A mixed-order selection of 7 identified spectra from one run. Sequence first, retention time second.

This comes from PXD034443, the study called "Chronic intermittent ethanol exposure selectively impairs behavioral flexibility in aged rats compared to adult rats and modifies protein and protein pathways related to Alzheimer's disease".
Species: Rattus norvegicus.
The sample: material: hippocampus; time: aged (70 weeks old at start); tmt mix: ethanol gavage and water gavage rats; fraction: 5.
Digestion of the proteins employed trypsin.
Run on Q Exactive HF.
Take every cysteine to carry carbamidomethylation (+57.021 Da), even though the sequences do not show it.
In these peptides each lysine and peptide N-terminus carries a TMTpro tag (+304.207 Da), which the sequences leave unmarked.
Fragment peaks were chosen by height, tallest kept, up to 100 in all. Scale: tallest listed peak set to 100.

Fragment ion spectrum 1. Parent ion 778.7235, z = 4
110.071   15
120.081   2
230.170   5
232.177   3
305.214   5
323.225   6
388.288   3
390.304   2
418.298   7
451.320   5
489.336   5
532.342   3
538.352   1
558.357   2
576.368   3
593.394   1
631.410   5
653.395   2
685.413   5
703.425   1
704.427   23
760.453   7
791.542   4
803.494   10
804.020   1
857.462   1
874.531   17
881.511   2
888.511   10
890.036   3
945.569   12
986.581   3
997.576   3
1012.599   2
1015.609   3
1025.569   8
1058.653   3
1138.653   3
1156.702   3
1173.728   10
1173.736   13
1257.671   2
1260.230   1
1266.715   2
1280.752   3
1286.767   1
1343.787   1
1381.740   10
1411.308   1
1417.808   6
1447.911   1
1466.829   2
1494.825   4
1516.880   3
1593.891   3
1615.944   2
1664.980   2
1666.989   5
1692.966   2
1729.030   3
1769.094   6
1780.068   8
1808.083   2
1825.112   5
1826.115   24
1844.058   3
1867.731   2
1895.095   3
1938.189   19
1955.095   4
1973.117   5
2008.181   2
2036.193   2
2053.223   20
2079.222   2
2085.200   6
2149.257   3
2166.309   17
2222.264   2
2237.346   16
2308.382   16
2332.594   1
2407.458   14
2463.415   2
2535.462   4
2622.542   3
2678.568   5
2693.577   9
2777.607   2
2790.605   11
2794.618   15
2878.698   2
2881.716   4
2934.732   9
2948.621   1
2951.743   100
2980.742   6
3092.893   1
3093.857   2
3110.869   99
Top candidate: IASQVAALDLGYKPGVEAIRK
Match confidence: secure, 99%
Annotated peaks:
- 1826.115: y11
- 704.427: b4
- 874.531: b6
- 945.569: b7
- 1173.728: y8
- 803.494: b5
- 418.298: b1
- 1769.094: y10
- 489.336: b2
- 305.214: whole tag
- 451.320: y1
- 685.413: y13(3+)
- 791.542: y4
- 576.368: b3
- 1058.653: b8
- 1156.702: y8-NH3
- 2036.193: b14
- 390.304: a1
- 653.395: int GYK
- 558.357: b3-H2O
- 1286.767: b10
- 1343.787: b11
RT: 75.3 min

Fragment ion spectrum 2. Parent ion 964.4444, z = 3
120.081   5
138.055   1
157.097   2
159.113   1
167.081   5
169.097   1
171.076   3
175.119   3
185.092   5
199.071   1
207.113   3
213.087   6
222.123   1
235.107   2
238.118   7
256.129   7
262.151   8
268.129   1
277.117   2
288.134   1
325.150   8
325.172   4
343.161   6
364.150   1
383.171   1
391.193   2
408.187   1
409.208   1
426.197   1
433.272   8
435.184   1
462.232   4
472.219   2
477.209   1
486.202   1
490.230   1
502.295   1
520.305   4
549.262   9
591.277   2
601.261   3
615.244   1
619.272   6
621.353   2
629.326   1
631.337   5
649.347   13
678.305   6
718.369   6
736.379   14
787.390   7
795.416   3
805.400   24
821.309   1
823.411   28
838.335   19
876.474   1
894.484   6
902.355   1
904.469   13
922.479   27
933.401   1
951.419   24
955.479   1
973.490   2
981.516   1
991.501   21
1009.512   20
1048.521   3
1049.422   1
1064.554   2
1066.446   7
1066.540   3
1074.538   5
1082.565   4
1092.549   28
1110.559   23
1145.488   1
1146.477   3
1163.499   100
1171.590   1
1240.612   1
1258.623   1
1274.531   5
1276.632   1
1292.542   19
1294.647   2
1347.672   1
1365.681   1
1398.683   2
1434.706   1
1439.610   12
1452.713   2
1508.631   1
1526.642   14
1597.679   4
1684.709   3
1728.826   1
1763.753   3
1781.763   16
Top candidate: QSESSVSTPSASFEPDICESAESR
Match confidence: secure, 99%
Annotated peaks:
- 1163.499: y10
- 823.411: b5
- 1092.549: b8-H2O
- 922.479: b6
- 805.400: b5-H2O
- 951.419: y8
- 1110.559: b8
- 991.501: b7-H2O
- 1009.512: b7
- 1292.542: y11
- 838.335: y7
- 1781.763: y16
- 736.379: b4
- 1526.642: y13
- 649.347: b3
- 904.469: b6-H2O
- 1439.610: y12
- 549.262: y5
- 433.272: b1
- 262.151: y2
- 256.129: int PSA
- 238.118: int PSA-H2O
- 1066.446: y9
- 718.369: b4-H2O
- 678.305: y6
- 343.161: int PSAS
- 619.272: int PSASFE
- 213.087: int PD
- 894.484: a6
- 120.081: imm(F)
- 185.092: int PS
- 167.081: int PS-H2O
- 631.337: b3-H2O
- 1274.531: y11-H2O
- 1082.565: a8
- 520.305: b2
- 1597.679: y14
- 462.232: y4
- 1684.709: y15
- 1763.753: y16-H2O
- 207.113: int SF-CO
- 1146.477: y10-NH3
- 795.416: a5
- 175.119: y1
- 157.097: int PS-CO
- 391.193: y3
- 277.117: int FE
- 235.107: int SF
- 621.353: a3
- 1294.647: b10
- 1452.713: b12
- 1145.488: y10-H2O
- 490.230: int PSASF
- 1728.826: b14
- 1365.681: b11
- 1434.706: b12-H2O
- 1508.631: y13-H2O
- 615.244: int PDICE
- 1049.422: y9-NH3
- 1347.672: b11-H2O
- 364.150: int SFE
- 486.202: int PDIC
- 981.516: a7
- 502.295: b2-H2O
- 933.401: y8-H2O
- 435.184: int ASFE
- 1276.632: b10-H2O
- 821.309: y7-NH3
RT: 60.4 min

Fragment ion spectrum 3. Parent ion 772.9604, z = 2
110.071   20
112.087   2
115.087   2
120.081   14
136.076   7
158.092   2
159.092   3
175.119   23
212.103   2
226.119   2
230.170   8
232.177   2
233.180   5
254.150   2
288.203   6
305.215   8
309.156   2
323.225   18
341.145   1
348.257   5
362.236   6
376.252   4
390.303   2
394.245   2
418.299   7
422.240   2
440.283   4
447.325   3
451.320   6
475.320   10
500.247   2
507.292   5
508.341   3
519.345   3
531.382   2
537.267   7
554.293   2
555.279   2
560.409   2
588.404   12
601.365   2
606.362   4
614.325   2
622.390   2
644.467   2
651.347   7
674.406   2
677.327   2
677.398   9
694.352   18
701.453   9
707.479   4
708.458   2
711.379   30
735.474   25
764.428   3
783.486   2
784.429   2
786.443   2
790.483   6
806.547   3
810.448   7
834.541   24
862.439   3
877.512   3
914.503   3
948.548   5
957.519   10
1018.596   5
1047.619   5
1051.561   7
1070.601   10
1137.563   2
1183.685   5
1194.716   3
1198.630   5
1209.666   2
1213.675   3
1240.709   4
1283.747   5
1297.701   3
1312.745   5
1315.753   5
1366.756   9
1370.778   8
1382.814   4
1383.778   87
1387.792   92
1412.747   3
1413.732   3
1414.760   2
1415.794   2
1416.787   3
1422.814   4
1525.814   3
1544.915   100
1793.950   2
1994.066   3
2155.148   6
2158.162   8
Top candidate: GLLFVPPNIDR
Match confidence: secure, 99%
Annotated peaks:
- 1544.915: prec
- 711.379: y6
- 735.474: b4
- 834.541: b5
- 175.119: y1
- 694.352: y6-NH3
- 120.081: imm(F)
- 588.404: b3
- 957.519: y8
- 1070.601: y9
- 475.320: b2
- 305.215: whole tag
- 537.267: int PPNID
- 810.448: y7
- 362.236: b1
- 1183.685: y10
- 707.479: a4
- 806.547: a5
- 447.325: a2
- 309.156: int PPN
- 560.409: a3
- 422.240: int PPNI
- 158.092: y1-NH3
- 614.325: y5
- 500.247: y4-NH3
- 112.087: imm(R-NH3)
RT: 85.7 min

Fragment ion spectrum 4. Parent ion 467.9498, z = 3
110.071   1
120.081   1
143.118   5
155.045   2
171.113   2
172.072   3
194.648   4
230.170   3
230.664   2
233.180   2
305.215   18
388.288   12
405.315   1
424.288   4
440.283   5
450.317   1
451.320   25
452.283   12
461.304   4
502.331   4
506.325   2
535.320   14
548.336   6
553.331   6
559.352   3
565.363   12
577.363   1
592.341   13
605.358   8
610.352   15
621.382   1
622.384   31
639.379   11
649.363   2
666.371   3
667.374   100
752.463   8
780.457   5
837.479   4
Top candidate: FTGGIGNK
Match confidence: secure, 99%
Annotated peaks:
- 667.374: b4
- 622.384: y3
- 451.320: y1
- 305.215: whole tag
- 610.352: b3
- 535.320: b2-H2O
- 592.341: b3-H2O
- 452.283: b1
- 565.363: y2
- 639.379: a4
- 605.358: y3-NH3
- 752.463: a5
- 548.336: y2-NH3
- 553.331: b2
- 143.118: int GI-CO
- 780.457: b5
- 837.479: b6
- 424.288: a1
- 172.072: int GN
- 649.363: b4-H2O
- 171.113: int GI
- 120.081: imm(F)
RT: 52.4 min

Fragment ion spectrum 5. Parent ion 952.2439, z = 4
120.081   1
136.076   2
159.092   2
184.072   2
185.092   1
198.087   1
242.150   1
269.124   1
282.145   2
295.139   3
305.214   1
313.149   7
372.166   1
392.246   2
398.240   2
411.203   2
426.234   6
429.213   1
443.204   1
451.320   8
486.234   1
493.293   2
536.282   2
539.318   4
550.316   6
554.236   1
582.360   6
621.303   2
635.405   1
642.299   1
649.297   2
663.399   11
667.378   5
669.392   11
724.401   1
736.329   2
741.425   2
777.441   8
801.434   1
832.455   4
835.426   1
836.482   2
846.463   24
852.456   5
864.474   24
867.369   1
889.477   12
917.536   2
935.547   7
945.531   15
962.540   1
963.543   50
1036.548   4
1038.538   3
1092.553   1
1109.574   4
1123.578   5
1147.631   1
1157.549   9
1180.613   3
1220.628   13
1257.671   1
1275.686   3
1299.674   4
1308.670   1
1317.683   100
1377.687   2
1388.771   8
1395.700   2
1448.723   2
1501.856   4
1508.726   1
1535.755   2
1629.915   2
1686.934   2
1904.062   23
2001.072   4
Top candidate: STGLNSVPSQILQGQWAAQSMPPSFGYSMK
Match confidence: secure, 99%
Annotated peaks:
- 1317.683: y9
- 963.543: b7
- 846.463: b6-H2O
- 864.474: b6
- 945.531: b7-H2O
- 1220.628: y8
- 889.477: y5
- 669.392: y3
- 663.399: b4
- 777.441: b5
- 451.320: y1
- 1388.771: b11
- 313.149: int PSQ
- 935.547: a7
- 426.234: int PSQI
- 550.316: b3
- 582.360: y2
- 667.378: int PSQILQ
- 1123.578: y7
- 832.455: y4
- 1036.548: y6
- 2001.072: b16
- 1299.674: y9-H2O
- 539.318: int PSQIL
- 1501.856: b12
- 1275.686: b10
- 295.139: int PSQ-H2O
- 836.482: a6
- 1448.723: y10
- 282.145: int PPS
- 159.092: imm(W)
- 1629.915: b13
- 1535.755: y11
- 1686.934: b14
- 649.297: int PPSFGY
- 392.246: b1
- 493.293: b2
- 136.076: imm(Y)
- 429.213: int PPSF
- 1257.671: b10-H2O
- 635.405: a4
- 1147.631: b9
- 120.081: imm(F)
- 242.150: int QI
- 185.092: int PS
- 486.234: int PPSFG
- 305.214: whole tag
- 443.204: int GQWA
- 372.166: int GQW
RT: 96.6 min

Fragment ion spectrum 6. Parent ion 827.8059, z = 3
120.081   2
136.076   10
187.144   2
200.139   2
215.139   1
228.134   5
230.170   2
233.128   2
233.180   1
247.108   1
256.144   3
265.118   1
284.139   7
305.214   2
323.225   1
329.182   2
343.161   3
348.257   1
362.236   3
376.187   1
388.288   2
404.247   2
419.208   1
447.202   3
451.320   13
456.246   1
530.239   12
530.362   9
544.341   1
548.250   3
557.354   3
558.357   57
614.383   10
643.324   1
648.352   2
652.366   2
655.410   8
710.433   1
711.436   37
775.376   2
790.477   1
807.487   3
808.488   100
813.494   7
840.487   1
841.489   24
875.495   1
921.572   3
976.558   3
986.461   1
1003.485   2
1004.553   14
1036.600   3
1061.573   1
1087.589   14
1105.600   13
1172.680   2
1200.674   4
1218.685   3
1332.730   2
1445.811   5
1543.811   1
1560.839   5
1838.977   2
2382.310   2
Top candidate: GPVPWYTINLDLPPYK
Match confidence: secure, 99%
Annotated peaks:
- 808.488: y4
- 558.357: b3
- 711.436: y3
- 841.489: b5
- 1087.589: b7-H2O
- 1004.553: b6
- 1105.600: b7
- 451.320: y1
- 136.076: imm(Y)
- 614.383: y2
- 530.362: a3
- 655.410: b4
- 813.494: a5
- 284.139: int PW
- 228.134: int IN
- 1560.839: b11
- 1445.811: b10
- 1200.674: b8-H2O
- 921.572: y5
- 447.202: int PWY
- 548.250: int PWYT
- 1036.600: y6
- 976.558: a6
- 1218.685: b8
- 362.236: b1
- 343.161: int NLD
- 256.144: int PW-CO
- 305.214: whole tag
- 187.144: int TI-CO
- 775.376: int PWYTIN
- 329.182: int TIN
- 1332.730: b9
- 200.139: int IN-CO
- 215.139: int TI
- 643.324: int PVPWY
- 790.477: y4-H2O
- 456.246: int INLD
- 1543.811: b11-NH3
- 247.108: int YT-H2O
- 265.118: int YT
RT: 98.7 min

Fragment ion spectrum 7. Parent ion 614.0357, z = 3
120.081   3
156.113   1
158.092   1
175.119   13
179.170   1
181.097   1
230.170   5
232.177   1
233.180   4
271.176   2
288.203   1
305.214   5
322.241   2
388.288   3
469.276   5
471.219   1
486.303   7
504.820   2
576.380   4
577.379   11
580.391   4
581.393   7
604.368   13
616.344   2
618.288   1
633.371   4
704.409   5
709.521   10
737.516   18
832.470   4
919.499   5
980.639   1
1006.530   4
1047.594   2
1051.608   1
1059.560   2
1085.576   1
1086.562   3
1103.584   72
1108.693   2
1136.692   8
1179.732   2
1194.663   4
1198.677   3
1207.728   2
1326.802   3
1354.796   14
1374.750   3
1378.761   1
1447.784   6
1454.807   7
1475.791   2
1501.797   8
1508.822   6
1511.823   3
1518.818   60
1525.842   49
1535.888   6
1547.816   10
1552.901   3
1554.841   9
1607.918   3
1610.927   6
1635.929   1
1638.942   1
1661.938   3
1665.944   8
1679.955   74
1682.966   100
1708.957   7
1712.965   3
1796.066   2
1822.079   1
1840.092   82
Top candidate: KPSSQAFPTIR
Match confidence: secure, 99%
Annotated peaks:
- 1840.092: prec
- 1103.584: y10
- 737.516: b1
- 1354.796: b7
- 604.368: b6(2+)
- 175.119: y1
- 709.521: a1
- 1136.692: b5
- 486.303: y4
- 469.276: y4-NH3
- 305.214: whole tag
- 919.499: y8
- 704.409: y6
- 633.371: y5
- 832.470: y7
- 1006.530: y9
- 1086.562: y10-NH3
- 1326.802: a7
- 120.081: imm(F)
- 1552.901: b9
- 1108.693: a5
- 1179.732: a6
- 1207.728: b6
- 504.820: b4(2+)
- 616.344: y5-NH3
- 271.176: y2-NH3
- 288.203: y2
- 1085.576: y10-H2O
- 618.288: int PSSQAF
- 158.092: y1-NH3
- 471.219: int PSSQA
RT: 46.7 min